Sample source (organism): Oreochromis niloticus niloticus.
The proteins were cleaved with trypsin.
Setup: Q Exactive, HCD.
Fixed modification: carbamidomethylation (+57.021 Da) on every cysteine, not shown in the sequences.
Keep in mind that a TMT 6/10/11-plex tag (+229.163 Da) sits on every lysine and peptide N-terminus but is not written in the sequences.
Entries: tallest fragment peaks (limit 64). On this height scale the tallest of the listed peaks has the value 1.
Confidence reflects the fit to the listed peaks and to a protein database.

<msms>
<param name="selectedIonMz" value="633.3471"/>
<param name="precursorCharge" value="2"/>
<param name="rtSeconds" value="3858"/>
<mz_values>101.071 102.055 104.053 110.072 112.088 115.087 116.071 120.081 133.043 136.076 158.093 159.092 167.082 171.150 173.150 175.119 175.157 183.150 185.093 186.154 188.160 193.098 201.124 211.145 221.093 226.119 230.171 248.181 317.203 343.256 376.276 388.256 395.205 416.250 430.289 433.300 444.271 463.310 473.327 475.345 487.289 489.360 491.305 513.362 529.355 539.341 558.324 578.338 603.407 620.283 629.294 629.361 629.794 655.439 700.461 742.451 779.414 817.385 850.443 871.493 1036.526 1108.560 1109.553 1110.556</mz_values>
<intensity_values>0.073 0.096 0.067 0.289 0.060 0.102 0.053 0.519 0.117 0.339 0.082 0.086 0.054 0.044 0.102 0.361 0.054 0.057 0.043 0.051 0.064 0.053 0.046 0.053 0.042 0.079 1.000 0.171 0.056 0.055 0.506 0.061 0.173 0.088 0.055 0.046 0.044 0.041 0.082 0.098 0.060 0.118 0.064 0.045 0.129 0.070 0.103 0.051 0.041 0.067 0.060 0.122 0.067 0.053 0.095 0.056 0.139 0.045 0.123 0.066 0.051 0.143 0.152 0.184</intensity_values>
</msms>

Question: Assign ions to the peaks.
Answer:
- 102.055: Imm-E
- 112.088: Imm-R-NH3
- 136.076: Imm-Y
- 158.093: y1-NH3
- 159.092: Imm-W
- 175.119: y1
- 230.171: intact tag
- 388.256: a1
- 395.205: y3
- 416.250: b1
- 487.289: b2
- 558.324: b3
- 629.361: b4
- 742.451: b5
- 779.414: y7
- 850.443: y8
- 871.493: b6

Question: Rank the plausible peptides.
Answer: WAAALEGYR (prob. 99%)

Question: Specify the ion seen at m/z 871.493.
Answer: It is b6 at m/z 871.493: the first 6 residues (WAAALE), charge 1+.

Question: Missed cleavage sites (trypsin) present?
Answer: No missed sites.

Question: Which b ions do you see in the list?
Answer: b1, b2, b3, b4, b5 and b6.